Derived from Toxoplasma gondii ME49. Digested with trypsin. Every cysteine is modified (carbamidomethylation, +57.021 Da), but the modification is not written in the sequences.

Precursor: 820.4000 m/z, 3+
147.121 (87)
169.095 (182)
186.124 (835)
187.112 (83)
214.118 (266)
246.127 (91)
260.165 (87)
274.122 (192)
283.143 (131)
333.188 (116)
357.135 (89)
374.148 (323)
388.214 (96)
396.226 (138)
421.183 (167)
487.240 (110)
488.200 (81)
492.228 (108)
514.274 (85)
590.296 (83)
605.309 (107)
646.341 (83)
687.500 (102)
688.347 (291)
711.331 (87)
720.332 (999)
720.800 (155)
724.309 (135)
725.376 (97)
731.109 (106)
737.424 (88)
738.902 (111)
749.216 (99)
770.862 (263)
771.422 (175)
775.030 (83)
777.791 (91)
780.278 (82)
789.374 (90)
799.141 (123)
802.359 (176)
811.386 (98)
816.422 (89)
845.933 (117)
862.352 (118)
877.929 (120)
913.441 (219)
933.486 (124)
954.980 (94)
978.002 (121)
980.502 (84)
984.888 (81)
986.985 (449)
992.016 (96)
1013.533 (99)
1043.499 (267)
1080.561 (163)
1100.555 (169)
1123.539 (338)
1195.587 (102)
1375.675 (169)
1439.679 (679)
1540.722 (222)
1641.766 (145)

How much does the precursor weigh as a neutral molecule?
(m/z − 1.00728) × 3 = 2458.178 Da.

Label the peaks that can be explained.
m/z 186.124: a2
m/z 214.118: b2
m/z 246.127: int(CL-CO)
m/z 274.122: int(CL)
m/z 374.148: b3
m/z 388.214: y6++
m/z 487.240: b4
m/z 492.228: int(CLFA)
m/z 711.331: y12-H2O++
m/z 720.332: y12++
m/z 770.862: y13++
m/z 845.933: y15-CH4SO++
m/z 877.929: y15++
m/z 913.441: y16++
m/z 933.486: y8
m/z 954.980: y17-CH4SO++
m/z 986.985: y17++
m/z 1080.561: y9
m/z 1100.555: b10-NH3
m/z 1123.539: y19++
m/z 1195.587: y10
m/z 1375.675: y12-CH4SO
m/z 1439.679: y12
m/z 1540.722: y13
m/z 1641.766: y14

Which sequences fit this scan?
NVCLFALTTPM[Oxidation]DFGTEEEKLK, very high, 99%

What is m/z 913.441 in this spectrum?
The peak at m/z 913.441 belongs to y16++, i.e. the last 16 residues (ALTTPMDFGTEEEKLK), charge 2+.

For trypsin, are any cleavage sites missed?
1 (after K19).